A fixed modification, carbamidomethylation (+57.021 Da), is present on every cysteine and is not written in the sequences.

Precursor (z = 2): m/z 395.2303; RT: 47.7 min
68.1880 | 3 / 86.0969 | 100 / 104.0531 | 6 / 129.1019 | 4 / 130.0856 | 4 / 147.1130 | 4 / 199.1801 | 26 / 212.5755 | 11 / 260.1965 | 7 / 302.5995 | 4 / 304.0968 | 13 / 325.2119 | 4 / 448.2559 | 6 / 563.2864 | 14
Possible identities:
1. IIDGMIK (confidence 99%)
Calculated mass: 788.4466 Da; Backbone bonds with an ion: 4 of 6; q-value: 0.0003; Measured neutral mass: 788.446 Da
Annotation:
68.1880 | 3 [?] / 86.0969 | 100 [imm L/I] / 104.0531 | 6 [imm M] / 129.1019 | 4 [y1-H2O] / 130.0856 | 4 [y1-NH3] / 147.1130 | 4 [y1] / 199.1801 | 26 [a2] / 212.5755 | 11 [?] / 260.1965 | 7 [y2] / 302.5995 | 4 [?] / 304.0968 | 13 [internal DGM] / 325.2119 | 4 [?] / 448.2559 | 6 [y4] / 563.2864 | 14 [y5]

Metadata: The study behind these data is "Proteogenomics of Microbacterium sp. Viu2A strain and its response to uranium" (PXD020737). Source species: Microbacterium sp. Cleavage enzyme: trypsin. The mass spectrometer was Q Exactive HF.